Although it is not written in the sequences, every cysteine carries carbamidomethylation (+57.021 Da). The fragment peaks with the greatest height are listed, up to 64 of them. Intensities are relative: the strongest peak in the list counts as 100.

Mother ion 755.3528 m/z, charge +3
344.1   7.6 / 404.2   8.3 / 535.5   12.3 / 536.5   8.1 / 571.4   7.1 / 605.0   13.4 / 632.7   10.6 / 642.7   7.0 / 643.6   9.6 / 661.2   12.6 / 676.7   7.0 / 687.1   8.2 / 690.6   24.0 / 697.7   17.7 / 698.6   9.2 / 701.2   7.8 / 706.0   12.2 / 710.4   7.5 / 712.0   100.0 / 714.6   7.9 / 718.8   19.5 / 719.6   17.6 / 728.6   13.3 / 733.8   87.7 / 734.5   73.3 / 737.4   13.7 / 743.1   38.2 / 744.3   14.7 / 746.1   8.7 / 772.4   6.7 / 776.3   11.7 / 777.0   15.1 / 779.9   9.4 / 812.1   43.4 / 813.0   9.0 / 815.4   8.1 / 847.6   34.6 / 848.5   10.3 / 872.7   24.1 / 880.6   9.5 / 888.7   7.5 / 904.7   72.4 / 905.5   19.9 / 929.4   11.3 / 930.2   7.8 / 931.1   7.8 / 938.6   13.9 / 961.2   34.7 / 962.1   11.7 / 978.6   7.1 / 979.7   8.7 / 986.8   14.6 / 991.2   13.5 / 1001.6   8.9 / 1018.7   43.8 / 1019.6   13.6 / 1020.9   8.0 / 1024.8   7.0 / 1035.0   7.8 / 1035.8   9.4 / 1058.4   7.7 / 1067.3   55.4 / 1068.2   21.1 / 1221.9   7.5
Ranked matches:
  MPDLNAADVEAAMRM[+15.9949]VEGTAR (prob. 60%)
  MPDLNAADVEAAM[+15.9949]RMVEGTAR (prob. 35%)
Protein match: Large ribosomal subunit protein uL11 (rplK, Q06796) | Protein's organism: Bacillus subtilis
Identified fragments (top candidate): 404.2 (y4); 605.0 (y11++); 718.8 (y13++); 776.3 (y14++); 812.1 (y15++); 847.6 (y16++); 904.7 (y17++); 961.2 (y18++); 1018.7 (y19++); 1067.3 (y20++); 712.0 (y20+++); 344.1 (b3); 571.4 (b5); 743.1 (b14++); 931.1 (b17++)

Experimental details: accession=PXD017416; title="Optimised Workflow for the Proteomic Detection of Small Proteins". Sample source (organism): Bacillus subtilis subsp. subtilis str. 168. Sample details: strain: 168 trp+; material: cells (intracellular proteins); extract: Lys-C digest; method: LTQ Orbitrap Elite, CID. Fragmentation mode: CID. Expect fragment mass errors of up to 0.5 m/z.